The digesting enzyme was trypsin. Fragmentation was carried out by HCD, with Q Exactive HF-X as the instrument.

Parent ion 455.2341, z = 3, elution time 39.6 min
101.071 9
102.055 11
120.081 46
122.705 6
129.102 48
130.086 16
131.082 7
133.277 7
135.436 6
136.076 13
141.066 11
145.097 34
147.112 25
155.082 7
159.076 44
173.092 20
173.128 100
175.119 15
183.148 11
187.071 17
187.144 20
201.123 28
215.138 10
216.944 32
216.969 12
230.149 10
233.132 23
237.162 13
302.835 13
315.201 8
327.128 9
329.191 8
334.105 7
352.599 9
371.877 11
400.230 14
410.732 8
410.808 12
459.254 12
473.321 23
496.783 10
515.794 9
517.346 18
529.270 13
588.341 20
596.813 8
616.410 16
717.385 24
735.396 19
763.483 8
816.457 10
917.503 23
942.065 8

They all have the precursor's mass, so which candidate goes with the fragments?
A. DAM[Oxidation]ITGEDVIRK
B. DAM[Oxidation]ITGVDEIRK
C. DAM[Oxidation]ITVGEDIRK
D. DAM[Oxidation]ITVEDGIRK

Option: D; peptide: DAM[Oxidation]ITVEDGIRK. Number of matched b and y ions: 7 for A, 7 for B, 8 for C and 11 for D.

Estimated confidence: 99%
Ions assigned:
y1-H2O	129.102
a2	159.076
y1	147.112
y6	717.385
y4	473.321
y8	917.503
y5	588.341
b2	187.071
y1-NH3	130.086
y4²⁺	237.162
y8²⁺	459.254
E immonium	102.055
y7	816.457
y9²⁺	515.794
b3	334.105